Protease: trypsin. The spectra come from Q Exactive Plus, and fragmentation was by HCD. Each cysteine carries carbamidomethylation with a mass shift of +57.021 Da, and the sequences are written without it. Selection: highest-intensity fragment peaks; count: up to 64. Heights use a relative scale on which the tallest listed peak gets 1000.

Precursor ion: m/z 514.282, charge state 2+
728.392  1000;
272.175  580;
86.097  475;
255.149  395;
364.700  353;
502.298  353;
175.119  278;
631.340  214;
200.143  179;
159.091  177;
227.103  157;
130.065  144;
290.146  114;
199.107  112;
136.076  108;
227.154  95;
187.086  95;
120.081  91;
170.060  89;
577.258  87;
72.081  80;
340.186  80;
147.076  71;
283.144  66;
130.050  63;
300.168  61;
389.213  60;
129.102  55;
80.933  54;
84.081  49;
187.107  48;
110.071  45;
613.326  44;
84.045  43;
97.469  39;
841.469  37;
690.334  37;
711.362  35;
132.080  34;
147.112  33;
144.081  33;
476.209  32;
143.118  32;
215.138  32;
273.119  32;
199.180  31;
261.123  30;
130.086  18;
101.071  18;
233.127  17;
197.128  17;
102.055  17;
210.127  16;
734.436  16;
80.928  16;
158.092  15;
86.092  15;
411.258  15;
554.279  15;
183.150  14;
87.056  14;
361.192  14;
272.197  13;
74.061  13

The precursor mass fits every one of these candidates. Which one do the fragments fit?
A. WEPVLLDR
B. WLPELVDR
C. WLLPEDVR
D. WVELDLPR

It is B, WLPELVDR. Matched b and y ions: 3 for A, 9 for B, 6 for C and 3 for D.

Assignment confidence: 99%
Ion assignments:
| m/z | ion |
|---|---|
| 72.08 | Imm-V |
| 84.05 | Imm-E-H2O |
| 86.10 | Imm-L/I |
| 102.06 | Imm-E |
| 158.09 | y1-NH3 |
| 159.09 | Imm-W |
| 175.12 | y1 |
| 199.11 | PE-CO internal |
| 227.10 | PE internal |
| 272.18 | a2 |
| 273.12 | y2-NH3 |
| 290.15 | y2 |
| 300.17 | b2 |
| 340.19 | LPE internal |
| 364.70 | y6++ |
| 389.21 | y3 |
| 502.30 | y4 |
| 554.28 | PELVD internal |
| 613.33 | y5-H2O |
| 631.34 | y5 |
| 711.36 | y6-NH3 |
| 728.39 | y6 |
| 841.47 | y7 |